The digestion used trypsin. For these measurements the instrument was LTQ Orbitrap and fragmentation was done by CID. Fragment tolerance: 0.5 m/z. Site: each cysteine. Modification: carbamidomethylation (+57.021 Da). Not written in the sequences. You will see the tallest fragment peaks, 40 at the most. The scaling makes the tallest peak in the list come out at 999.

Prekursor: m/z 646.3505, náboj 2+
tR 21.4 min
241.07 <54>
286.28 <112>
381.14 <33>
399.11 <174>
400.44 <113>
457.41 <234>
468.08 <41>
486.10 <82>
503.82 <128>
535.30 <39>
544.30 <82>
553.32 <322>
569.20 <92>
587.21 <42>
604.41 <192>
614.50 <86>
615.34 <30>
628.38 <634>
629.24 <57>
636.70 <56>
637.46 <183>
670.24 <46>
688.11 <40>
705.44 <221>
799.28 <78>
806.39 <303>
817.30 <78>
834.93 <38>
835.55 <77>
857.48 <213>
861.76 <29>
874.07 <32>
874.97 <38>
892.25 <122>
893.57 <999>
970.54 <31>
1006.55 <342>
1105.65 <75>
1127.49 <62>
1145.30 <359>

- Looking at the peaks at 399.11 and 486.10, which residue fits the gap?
  The observed gap, 86.99, agrees with the residue mass of serine (S), 87.03.

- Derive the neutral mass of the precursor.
  The expression (m/z − 1.00728) × 2 evaluates to 1290.686 Da.

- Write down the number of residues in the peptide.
  Residues: 13.

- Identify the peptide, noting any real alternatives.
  {"SVVLSTTM[+15.9949]GPGVK": "firm, 99%"}

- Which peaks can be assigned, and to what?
  400.44 is y4, 457.41 is y5, 604.41 is y6, 705.44 is y7, 806.39 is y8, 893.57 is y9, 1006.55 is y10, 503.82 is y10^2, 1105.65 is y11, 553.32 is y11^2, 286.28 is b3, 399.11 is b4, 486.10 is b5, 835.55 is b8, 544.30 is y11-H2O^2, 381.14 is b4-H2O, 569.20 is b6-H2O, 670.24 is b7-H2O, 817.30 is b8-H2O, 1127.49 is b12-H2O, 637.46 is prec-H2O^2

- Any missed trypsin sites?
  No.

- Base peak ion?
  Peak at m/z 893.57, assigned y9: the last 9 residues (STTMGPGVK), charge 1+.